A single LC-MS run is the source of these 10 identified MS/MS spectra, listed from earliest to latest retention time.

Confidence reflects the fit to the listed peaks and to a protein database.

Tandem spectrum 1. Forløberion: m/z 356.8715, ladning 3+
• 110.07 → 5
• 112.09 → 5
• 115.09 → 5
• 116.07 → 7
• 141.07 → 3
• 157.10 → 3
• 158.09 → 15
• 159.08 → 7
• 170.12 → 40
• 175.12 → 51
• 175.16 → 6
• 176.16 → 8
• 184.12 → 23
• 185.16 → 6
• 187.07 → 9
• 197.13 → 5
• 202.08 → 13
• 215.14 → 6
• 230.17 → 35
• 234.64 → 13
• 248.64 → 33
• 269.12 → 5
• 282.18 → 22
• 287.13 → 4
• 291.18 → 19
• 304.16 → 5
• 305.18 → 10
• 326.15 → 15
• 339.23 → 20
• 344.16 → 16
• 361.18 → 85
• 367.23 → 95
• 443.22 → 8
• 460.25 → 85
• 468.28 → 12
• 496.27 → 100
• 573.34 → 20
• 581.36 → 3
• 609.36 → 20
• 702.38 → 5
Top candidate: [+229.1629]-HELVGER, secure
Modifications: a TMT 6/10/11-plex tag on the N-terminus
Molecular formula: C43[13C]4H78N13[15N]O14
Share of listed intensity explained: 80%
Bond coverage: 6 of 6
Residues whose order the peaks leave open: none
Fragment matches: {"imm H": 110.07, "imm R-NH3": 112.09, "VG internal": 157.10, "y1-NH3": 158.09, "GE-CO internal": 159.08, "y1": 175.12, "b1++": 184.12, "GE internal": 187.07, "cleaved tag": 230.17, "b2++": 248.64, "y2-NH3": 287.13, "y2": 304.16, "b3++": 305.18, "a1": 339.23, "y3-NH3": 344.16, "y3": 361.18, "b1": 367.23, "y4-NH3": 443.22, "y4": 460.25, "a2": 468.28, "b2": 496.27, "y5": 573.34, "a3": 581.36, "b3": 609.36, "y6": 702.38}

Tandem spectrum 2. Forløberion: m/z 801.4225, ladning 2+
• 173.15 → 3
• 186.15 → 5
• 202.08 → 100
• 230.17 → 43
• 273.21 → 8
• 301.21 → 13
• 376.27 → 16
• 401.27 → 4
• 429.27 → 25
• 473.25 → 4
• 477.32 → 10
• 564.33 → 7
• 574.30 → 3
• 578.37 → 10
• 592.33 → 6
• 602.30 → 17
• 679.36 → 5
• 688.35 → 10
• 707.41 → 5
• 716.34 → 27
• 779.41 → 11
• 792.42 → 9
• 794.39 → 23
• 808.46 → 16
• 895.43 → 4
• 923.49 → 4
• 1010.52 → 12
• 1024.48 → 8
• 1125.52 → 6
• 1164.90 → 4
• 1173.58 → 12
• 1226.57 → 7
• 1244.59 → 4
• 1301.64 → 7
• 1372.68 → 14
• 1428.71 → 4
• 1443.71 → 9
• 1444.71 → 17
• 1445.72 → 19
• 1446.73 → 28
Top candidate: [+229.1629]-AQYSDTETTK[+229.1629], secure
Modifications: a TMT 6/10/11-plex tag on the N-terminus and a TMT 6/10/11-plex tag on K10
Molecular formula: C63[13C]8H114N14[15N]2O25
Share of listed intensity explained: 48%
Bond coverage: 9 of 9
Protein: Tetratricopeptide repeat protein (EU348_12335, A0A411DNQ3)
Residues whose order the peaks leave open: none
Fragment matches: {"cleaved tag": 230.17, "a1": 273.21, "b1": 301.21, "y1": 376.27, "a2": 401.27, "b2": 429.27, "y2": 477.32, "a3": 564.33, "y3": 578.37, "b3": 592.33, "b4": 679.36, "y4": 707.41, "precursor-H2O++": 792.42, "b5": 794.39, "y5": 808.46, "b6": 895.43, "y6": 923.49, "y7": 1010.52, "b7": 1024.48, "b8": 1125.52, "y8": 1173.58, "b9": 1226.57, "y9": 1301.64}

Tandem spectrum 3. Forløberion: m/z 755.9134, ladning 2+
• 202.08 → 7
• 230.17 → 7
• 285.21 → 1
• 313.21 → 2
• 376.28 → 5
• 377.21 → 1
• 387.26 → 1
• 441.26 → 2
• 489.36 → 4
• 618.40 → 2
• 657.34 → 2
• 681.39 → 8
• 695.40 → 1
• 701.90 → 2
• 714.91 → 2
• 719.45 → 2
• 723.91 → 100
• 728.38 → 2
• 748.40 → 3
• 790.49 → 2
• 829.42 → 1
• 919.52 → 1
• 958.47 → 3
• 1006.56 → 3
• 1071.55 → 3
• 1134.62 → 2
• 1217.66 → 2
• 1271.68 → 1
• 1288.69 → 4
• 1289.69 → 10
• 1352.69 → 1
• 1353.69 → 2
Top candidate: [+229.1629]-M[+15.9949]QSEATEIK[+229.1629], probable
Modifications: a TMT 6/10/11-plex tag on the N-terminus, oxidation on M1 and a TMT 6/10/11-plex tag on K9
Molecular formula: C58[13C]8H113N13[15N]2O22S
Share of listed intensity explained: 75%
Bond coverage: 8 of 8
Residues whose order the peaks leave open: none
Fragment matches: {"cleaved tag": 230.17, "y1": 376.28, "b1": 377.21, "b2-CH4SO": 441.26, "y2": 489.36, "y3": 618.40, "b4-CH4SO": 657.34, "y4": 719.45, "precursor-CH4SO++": 723.91, "b5-CH4SO": 728.38, "y5": 790.49, "b6-CH4SO": 829.42, "y6": 919.52, "b7-CH4SO": 958.47, "y7": 1006.56, "b8-CH4SO": 1071.55, "y8": 1134.62}

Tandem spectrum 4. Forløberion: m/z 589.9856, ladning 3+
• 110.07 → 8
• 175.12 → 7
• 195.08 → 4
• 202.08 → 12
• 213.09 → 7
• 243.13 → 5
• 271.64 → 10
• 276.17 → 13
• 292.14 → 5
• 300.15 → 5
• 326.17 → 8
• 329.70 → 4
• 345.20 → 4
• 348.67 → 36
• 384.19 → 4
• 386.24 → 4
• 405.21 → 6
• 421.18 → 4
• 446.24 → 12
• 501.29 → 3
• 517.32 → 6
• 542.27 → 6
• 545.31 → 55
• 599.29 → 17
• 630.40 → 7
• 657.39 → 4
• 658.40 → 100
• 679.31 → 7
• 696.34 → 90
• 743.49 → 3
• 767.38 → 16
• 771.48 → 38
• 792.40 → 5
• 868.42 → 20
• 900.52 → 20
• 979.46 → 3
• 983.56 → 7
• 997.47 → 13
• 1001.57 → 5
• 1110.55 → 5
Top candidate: [+229.1629]-DTVLLETAPGHETR, secure
Modifications: a TMT 6/10/11-plex tag on the N-terminus
Molecular formula: C73[13C]4H127N20[15N]O26
Share of listed intensity explained: 91%
Bond coverage: 13 of 13
Residues whose order the peaks leave open: none
Fragment matches: {"imm H": 110.07, "y1": 175.12, "LE internal": 243.13, "y4++": 271.64, "y2": 276.17, "PGH internal": 292.14, "y5++": 300.15, "b1": 345.20, "y6++": 348.67, "y7++": 384.19, "y3": 405.21, "PGHE internal": 421.18, "b2": 446.24, "a3": 517.32, "y4": 542.27, "b3": 545.31, "y5": 599.29, "a4": 630.40, "b4": 658.40, "y6-NH3": 679.31, "y6": 696.34, "a5": 743.49, "y7": 767.38, "b5": 771.48, "y8": 868.42, "b6": 900.52, "y9-H2O": 979.46, "b7-H2O": 983.56, "y9": 997.47, "b7": 1001.57, "y10": 1110.55}

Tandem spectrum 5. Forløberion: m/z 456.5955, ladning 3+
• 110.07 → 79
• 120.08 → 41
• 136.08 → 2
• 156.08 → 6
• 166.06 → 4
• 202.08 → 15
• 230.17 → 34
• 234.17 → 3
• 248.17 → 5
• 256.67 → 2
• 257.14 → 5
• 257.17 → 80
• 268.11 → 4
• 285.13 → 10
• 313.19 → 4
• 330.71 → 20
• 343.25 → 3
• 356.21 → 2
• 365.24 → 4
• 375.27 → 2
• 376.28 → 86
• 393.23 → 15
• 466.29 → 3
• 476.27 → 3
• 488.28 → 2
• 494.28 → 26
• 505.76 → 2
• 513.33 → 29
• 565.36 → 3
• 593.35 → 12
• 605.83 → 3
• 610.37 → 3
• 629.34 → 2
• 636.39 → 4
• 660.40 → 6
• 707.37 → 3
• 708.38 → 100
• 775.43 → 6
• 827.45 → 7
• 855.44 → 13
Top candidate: [+229.1629]-YTVDFHK[+229.1629], secure
Modifications: a TMT 6/10/11-plex tag on the N-terminus and a TMT 6/10/11-plex tag on K7
Molecular formula: C59[13C]8H100N12[15N]2O16
Share of listed intensity explained: 89%
Bond coverage: 6 of 6
Residues whose order the peaks leave open: none
Fragment matches: {"imm H": 110.07, "imm F": 120.08, "imm Y": 136.08, "cleaved tag": 230.17, "FH-CO internal": 257.14, "y2++": 257.17, "FH internal": 285.13, "y3++": 330.71, "a1": 365.24, "y1": 376.28, "b1": 393.23, "a2": 466.29, "b2-H2O": 476.27, "y6++": 488.28, "b2": 494.28, "y2": 513.33, "a3": 565.36, "b3": 593.35, "y3": 660.40, "b4": 708.38, "y4": 775.43, "a5": 827.45, "b5": 855.44}

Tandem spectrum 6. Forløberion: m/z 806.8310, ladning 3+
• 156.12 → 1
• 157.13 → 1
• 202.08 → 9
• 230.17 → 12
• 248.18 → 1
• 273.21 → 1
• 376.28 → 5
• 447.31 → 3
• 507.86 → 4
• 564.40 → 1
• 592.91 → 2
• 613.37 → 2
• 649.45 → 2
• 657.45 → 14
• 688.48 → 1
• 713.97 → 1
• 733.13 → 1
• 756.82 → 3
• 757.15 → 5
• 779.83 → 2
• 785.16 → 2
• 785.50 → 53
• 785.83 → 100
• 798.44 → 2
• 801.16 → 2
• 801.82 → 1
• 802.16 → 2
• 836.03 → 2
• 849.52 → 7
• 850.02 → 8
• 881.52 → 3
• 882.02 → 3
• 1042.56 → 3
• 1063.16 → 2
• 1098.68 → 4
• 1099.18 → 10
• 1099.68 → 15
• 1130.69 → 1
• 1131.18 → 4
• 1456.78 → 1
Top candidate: [+229.1629]-EK[+229.1629]M[+15.9949]EELGLK[+229.1629]PLAK[+229.1629], probable
Modifications: a TMT 6/10/11-plex tag on the N-terminus, a TMT 6/10/11-plex tag on K2, oxidation on M3, a TMT 6/10/11-plex tag on K9 and a TMT 6/10/11-plex tag on K13
Molecular formula: C98[13C]16H196N20[15N]4O29S
Share of listed intensity explained: 69%
Bond coverage: 8 of 12
Residues whose order the peaks leave open: E1-E4, P10-L11
Fragment matches: {"cleaved tag": 230.17, "y1": 376.28, "y2": 447.31, "y5++": 507.86, "y6++": 564.40, "y7++": 592.91, "y8++": 649.45, "y4": 657.45, "a2": 688.48, "y9++": 713.97, "precursor-CH4SO+++": 785.50, "precursor-CH4SO+++ isotope": 785.83, "precursor-NH3+++": 801.16, "b9++": 881.52, "b9++ isotope": 882.02}

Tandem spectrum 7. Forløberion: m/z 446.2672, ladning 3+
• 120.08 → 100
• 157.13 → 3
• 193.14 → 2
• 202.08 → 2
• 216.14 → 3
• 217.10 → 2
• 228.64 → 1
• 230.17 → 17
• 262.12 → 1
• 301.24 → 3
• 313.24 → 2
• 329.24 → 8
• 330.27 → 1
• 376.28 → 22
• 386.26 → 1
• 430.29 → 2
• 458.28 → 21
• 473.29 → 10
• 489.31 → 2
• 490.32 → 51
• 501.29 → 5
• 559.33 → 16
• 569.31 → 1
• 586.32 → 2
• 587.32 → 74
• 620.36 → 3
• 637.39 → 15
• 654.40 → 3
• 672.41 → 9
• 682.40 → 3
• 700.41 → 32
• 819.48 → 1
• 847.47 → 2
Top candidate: [+229.1629]-VEELFNK[+229.1629], probable
Modifications: a TMT 6/10/11-plex tag on the N-terminus and a TMT 6/10/11-plex tag on K7
Molecular formula: C56[13C]8H103N11[15N]2O17
Share of listed intensity explained: 93%
Bond coverage: 6 of 6
Residues whose order the peaks leave open: none
Fragment matches: {"imm F": 120.08, "cleaved tag": 230.17, "FN internal": 262.12, "a1": 301.24, "b1": 329.24, "y1": 376.28, "a2": 430.29, "b2": 458.28, "y2-NH3": 473.29, "y2": 490.32, "a3": 559.33, "b3-H2O": 569.31, "b3": 587.32, "y3-NH3": 620.36, "y3": 637.39, "a4": 672.41, "b4-H2O": 682.40, "b4": 700.41, "a5": 819.48, "b5": 847.47}

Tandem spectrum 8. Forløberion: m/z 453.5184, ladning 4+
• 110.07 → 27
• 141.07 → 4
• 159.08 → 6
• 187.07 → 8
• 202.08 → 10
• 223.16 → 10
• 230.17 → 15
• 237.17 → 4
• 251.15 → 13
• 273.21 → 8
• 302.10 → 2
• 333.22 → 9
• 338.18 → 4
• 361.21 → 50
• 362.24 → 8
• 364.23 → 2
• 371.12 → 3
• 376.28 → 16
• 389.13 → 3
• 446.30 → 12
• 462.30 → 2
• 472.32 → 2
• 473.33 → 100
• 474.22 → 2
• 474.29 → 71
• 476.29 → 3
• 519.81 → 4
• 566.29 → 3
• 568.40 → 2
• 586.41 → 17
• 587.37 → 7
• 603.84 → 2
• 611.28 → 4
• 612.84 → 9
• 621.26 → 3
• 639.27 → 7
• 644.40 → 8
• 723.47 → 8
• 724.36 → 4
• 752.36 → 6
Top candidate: [+229.1629]-MILGEDSIHLPK[+229.1629], secure
Modifications: a TMT 6/10/11-plex tag on the N-terminus and a TMT 6/10/11-plex tag on K12
Molecular formula: C76[13C]8H141N17[15N]2O22S
Share of listed intensity explained: 87%
Bond coverage: 10 of 11
Residues whose order the peaks leave open: S7-I8
Fragment matches: {"imm H": 110.07, "GE-CO internal": 159.08, "GE internal": 187.07, "IH-CO internal": 223.16, "cleaved tag": 230.17, "y2++": 237.17, "IH internal": 251.15, "GED internal": 302.10, "a1": 333.22, "SIH internal": 338.18, "b1": 361.21, "y4++": 362.24, "IHL internal": 364.23, "y1": 376.28, "GEDS internal": 389.13, "a2": 446.30, "y6++": 462.30, "y2": 473.33, "b2": 474.29, "y7++": 519.81, "y3-H2O": 568.40, "y3": 586.41, "y9-H2O++": 603.84, "y9++": 612.84, "b4": 644.40, "y4": 723.47}

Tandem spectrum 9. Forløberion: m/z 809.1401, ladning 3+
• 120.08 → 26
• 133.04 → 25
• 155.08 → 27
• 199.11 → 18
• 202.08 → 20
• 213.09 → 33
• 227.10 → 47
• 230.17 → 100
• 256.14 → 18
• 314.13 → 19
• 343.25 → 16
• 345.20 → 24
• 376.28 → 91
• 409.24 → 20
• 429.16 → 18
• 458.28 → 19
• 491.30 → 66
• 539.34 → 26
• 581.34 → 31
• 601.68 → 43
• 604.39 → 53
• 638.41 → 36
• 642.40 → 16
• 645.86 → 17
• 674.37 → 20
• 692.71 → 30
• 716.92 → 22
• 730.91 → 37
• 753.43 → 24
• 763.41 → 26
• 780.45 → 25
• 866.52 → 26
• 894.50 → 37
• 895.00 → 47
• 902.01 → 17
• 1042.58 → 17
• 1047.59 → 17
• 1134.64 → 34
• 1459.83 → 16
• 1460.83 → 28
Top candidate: [+229.1629]-ITNMK[+229.1629]DEGLVLDVYK[+229.1629], secure
Modifications: a TMT 6/10/11-plex tag on the N-terminus, a TMT 6/10/11-plex tag on K5 and a TMT 6/10/11-plex tag on K15
Molecular formula: C101[13C]12H188N21[15N]3O31S
Share of listed intensity explained: 46%
Bond coverage: 10 of 14
Residues whose order the peaks leave open: T2-D6
Fragment matches: {"cleaved tag": 230.17, "b1": 343.25, "y1": 376.28, "y2": 539.34, "b6++": 581.34, "y3": 638.41, "b7++": 645.86, "b8++": 674.37, "b9++": 730.91, "y4": 753.43, "b10++": 780.45, "y5": 866.52, "b12++": 894.50, "b12++ isotope": 895.00, "b9": 1460.83}

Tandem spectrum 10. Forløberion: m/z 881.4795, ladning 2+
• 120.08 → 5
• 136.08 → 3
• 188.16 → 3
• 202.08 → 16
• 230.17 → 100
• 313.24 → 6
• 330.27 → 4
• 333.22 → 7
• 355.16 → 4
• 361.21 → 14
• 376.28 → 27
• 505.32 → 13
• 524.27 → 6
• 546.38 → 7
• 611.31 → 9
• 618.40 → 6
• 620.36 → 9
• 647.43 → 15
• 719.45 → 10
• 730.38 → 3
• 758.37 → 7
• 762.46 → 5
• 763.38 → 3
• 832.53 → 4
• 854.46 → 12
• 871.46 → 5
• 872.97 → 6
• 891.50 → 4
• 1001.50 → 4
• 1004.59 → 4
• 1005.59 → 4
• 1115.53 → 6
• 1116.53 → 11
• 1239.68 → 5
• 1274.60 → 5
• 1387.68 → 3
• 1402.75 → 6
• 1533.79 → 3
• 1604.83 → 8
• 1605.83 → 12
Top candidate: [+229.1629]-MYSFLEDTGIK[+229.1629], secure
Modifications: a TMT 6/10/11-plex tag on the N-terminus and a TMT 6/10/11-plex tag on K11
Molecular formula: C75[13C]8H130N14[15N]2O23S
Share of listed intensity explained: 61%
Bond coverage: 9 of 10
Residues whose order the peaks leave open: G9-I10
Fragment matches: {"imm F": 120.08, "imm Y": 136.08, "cleaved tag": 230.17, "a1": 333.22, "b1": 361.21, "y1": 376.28, "b2": 524.27, "y3": 546.38, "b3": 611.31, "y4": 647.43, "a4": 730.38, "b4": 758.37, "y5": 762.46, "b5": 871.46, "precursor-NH3++": 872.97, "y6": 891.50, "y7": 1004.59, "y7 isotope": 1005.59, "b7": 1115.53}

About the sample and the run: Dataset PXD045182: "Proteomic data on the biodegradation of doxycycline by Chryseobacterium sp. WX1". The sample analysed here came from Chryseobacterium sp. P567. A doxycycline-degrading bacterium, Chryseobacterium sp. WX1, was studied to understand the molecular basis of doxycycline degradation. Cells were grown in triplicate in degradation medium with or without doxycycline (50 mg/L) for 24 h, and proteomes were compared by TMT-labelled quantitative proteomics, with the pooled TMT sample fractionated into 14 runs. The sample: strain: WX1; material: cells; time: 24 h; medium: doxycycline degradation medium. The peptides result from digestion with trypsin. Peptides were fragmented with HCD and the spectra were recorded on Orbitrap Exploris 480.